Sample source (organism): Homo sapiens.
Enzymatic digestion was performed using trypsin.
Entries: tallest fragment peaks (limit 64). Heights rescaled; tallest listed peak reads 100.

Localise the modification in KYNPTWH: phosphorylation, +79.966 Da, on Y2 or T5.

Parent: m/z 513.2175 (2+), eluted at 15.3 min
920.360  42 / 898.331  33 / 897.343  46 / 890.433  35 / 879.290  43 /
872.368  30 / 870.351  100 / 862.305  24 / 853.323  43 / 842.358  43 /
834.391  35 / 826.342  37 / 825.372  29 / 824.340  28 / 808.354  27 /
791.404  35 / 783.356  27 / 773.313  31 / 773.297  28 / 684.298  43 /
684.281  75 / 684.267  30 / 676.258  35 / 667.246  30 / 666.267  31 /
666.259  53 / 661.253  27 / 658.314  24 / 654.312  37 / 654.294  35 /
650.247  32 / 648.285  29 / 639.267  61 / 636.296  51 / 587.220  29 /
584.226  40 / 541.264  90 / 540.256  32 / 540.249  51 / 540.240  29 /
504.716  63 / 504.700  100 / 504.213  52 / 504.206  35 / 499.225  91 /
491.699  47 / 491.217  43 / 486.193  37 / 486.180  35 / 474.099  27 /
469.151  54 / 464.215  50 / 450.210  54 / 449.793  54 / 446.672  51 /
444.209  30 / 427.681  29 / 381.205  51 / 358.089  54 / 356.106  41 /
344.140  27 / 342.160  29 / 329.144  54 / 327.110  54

The modification sits at Y2, so the peptide is KY(ph)NPTWH. The modification must be on Y2, not on T5, to fit b3 at 486.180, y4 at 540.256 and y5 at 654.294.

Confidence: near certain, 98%
What each peak is: {"y2": 342.160, "a2": 344.140, "b3-NH3": 469.151, "b3": 486.180, "parent-H2O++": 504.213, "parent-NH3++": 504.700, "parent-H2O++ 13C": 504.716, "y4": 540.256, "y5-H2O": 636.296, "y5": 654.294, "b5-H2O": 666.267, "b5-NH3": 667.246, "b5": 684.281, "b6-NH3": 853.323, "b6": 870.351, "y6": 897.343}